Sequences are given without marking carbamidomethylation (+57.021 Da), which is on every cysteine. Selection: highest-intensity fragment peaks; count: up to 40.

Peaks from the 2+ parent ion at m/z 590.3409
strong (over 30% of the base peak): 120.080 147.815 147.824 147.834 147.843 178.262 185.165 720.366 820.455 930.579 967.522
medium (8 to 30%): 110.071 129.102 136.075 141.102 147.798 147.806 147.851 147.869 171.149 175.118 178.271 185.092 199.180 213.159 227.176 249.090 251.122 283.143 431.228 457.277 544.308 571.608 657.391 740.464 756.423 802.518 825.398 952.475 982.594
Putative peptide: VLFYISPVNK
Posterior probability: 99%
Modifications: none; Chemical formula: C58H90N12O14; Bond coverage: 5 of 9; Source protein: AVL9 cell migration associated (AVL9, A0A096P049); Precursor neutral mass: 1178.667 Da
Ions assigned:
185.17: a2
120.08: imm. F
967.52: y8
820.46: b7
136.08: imm. Y
213.16: b2
544.31: y5
129.10: y1-H2O
657.39: y6
457.28: y4

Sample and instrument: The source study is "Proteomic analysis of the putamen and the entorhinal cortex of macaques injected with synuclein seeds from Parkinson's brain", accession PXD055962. Conditions of this sample: organism: Papio (baboon). enzyme=trypsin. Acquisition details: instrument Orbitrap Fusion Lumos, fragmentation HCD.